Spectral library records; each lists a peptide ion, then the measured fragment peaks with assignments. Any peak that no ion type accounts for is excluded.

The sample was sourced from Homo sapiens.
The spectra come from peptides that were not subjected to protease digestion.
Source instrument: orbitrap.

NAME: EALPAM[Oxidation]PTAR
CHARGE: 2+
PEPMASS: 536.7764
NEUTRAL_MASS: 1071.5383
m/e,I(rel),label
84.0450,2,Imm-E-18
86.0974,26,Imm-L/I
102.0554,2,a1
141.1022,3,int PA-28
169.0973,6,int PA
173.0924,7,a2
175.1201,4,y1
183.0767,6,b2-18
201.0870,25,b2
314.1718,1,b3
316.1326,7,int PAM[Oxidation]
427.2324,1,y4-17
444.2578,19,y4
527.2939,4,y5-64
591.2932,10,y5
598.3333,4,y6-64
662.3292,10,y6
695.3865,49,y7-64
759.3816,100,y7
872.4742,9,y8
Probability correct: 99%

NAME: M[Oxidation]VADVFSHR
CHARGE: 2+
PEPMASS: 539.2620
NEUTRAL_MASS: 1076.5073
m/e,I(rel),label
120.0812,11,Imm-F
175.1193,35,y1
183.1125,9,b2-64
219.1168,65,a2
247.1111,19,b2
399.2096,8,y3
546.2799,24,y4
645.3469,29,y5
760.3774,34,y6
831.4126,100,y7
Probability correct: 99%